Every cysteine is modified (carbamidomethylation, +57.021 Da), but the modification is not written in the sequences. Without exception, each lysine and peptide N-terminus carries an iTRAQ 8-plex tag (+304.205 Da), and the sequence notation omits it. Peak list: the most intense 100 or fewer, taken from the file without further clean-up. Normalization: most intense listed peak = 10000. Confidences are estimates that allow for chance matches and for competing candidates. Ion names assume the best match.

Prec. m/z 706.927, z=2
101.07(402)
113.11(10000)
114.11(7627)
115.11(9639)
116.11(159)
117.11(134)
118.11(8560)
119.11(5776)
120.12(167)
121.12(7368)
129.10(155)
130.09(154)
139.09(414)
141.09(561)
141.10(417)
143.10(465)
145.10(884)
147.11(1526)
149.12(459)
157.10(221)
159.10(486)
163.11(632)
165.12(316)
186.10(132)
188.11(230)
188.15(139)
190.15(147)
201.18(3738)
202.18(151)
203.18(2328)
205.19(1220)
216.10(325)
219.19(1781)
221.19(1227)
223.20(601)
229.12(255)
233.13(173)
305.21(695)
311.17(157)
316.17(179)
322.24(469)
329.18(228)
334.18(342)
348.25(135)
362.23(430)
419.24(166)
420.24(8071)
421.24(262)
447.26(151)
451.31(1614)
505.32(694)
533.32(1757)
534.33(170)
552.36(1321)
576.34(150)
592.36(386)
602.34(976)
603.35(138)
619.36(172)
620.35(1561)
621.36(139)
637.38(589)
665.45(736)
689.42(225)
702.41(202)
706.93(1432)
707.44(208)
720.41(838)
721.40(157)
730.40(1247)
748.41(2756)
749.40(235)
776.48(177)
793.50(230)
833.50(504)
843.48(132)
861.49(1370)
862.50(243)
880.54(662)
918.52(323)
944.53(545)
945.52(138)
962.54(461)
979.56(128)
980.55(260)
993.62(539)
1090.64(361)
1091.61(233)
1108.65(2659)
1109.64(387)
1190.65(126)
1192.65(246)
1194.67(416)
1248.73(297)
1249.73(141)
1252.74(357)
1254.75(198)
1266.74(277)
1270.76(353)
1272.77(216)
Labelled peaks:
101.07 → Imm-Q
113.11 → reporter ion
114.11 → reporter ion
115.11 → reporter ion
116.11 → reporter ion
117.11 → reporter ion
118.11 → reporter ion
119.11 → reporter ion
120.12 → reporter ion
121.12 → reporter ion
305.21 → cleaved tag
329.18 → int. LSQ
420.24 → b1
421.24 → b1 isotope
451.31 → y1
505.32 → a2
533.32 → b2
552.36 → y2
592.36 → a3
602.34 → b3-H2O
603.35 → b3-H2O isotope
620.35 → b3
621.36 → b3 isotope
665.45 → y3
706.93 → prec²⁺
720.41 → a4
730.40 → b4-H2O
748.41 → b4
776.48 → y4-NH3
793.50 → y4
833.50 → a5
843.48 → b5-H2O
861.49 → b5
862.50 → b5 isotope
880.54 → y5
944.53 → b6-H2O
945.52 → b6-NH3
962.54 → b6
993.62 → y6
First choice: DLSQLTK
Estimated confidence: 95%
Modifications: only the fixed ones; Calculated mass: 1411.8496 Da; Backbone bonds with an ion: 6 of 6; Residues whose order the peaks leave open: none

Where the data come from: Sample organism: Capra hircus. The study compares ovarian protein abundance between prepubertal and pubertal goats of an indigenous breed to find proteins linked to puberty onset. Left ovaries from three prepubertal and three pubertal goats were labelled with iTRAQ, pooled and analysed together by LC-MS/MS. Experimental condition: strain: Anhui white goat; material: ovary; itraq mix: prepubertal and pubertal ovaries. Proteolysis: trypsin. Instrument for these spectra: Q Exactive HF.